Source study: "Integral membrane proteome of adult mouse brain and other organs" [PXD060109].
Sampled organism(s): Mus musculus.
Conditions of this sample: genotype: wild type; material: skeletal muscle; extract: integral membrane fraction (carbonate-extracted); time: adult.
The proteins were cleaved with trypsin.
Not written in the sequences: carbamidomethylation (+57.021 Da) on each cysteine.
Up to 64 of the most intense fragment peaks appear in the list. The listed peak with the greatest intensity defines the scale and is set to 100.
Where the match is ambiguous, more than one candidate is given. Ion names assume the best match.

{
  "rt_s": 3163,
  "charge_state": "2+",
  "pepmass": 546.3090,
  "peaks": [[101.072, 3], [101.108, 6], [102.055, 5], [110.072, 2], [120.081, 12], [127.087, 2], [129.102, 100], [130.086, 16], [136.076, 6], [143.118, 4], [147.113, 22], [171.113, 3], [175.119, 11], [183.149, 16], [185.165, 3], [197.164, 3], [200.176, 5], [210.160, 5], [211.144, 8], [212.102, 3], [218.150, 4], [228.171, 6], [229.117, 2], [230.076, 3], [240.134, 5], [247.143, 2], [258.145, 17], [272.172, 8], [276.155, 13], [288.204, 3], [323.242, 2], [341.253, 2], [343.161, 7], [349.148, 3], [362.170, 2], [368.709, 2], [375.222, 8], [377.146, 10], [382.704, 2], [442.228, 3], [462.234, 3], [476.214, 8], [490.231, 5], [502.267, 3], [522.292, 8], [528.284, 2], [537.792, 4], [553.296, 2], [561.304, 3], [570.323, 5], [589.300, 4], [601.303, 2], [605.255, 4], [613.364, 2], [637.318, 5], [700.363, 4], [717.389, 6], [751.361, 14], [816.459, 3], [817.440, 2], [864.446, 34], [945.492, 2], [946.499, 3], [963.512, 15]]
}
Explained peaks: 101.108 -> a1; 102.055 -> imm(E); 120.081 -> imm(F); 129.102 -> y1-H2O; 130.086 -> y1-NH3; 147.113 -> y1; 200.176 -> a2; 210.160 -> b2-H2O; 211.144 -> b2-NH3; 228.171 -> b2; 229.117 -> int. VE; 230.076 -> int. ND; 247.143 -> int. FV; 258.145 -> y2-H2O; 276.155 -> y2; 323.242 -> b3-H2O; 341.253 -> b3; 343.161 -> int. IND; 362.170 -> int. DFV; 375.222 -> y3; 377.146 -> int. NDF; 442.228 -> int. VIND; 476.214 -> int. NDFV; 490.231 -> int. INDF; 522.292 -> y4; 537.792 -> precursor-NH3^2; 553.296 -> b5-NH3; 570.323 -> b5; 637.318 -> y5; 700.363 -> b6-NH3; 717.389 -> b6; 751.361 -> y6; 816.459 -> b7; 864.446 -> y7; 945.492 -> b8; 963.512 -> y8
Best match: KVINDFVEK, 0.99
Monoisotopic mass: 1090.6023 Da
Precursor error: +1.1 ppm
Cleavages seen: 8 of 8
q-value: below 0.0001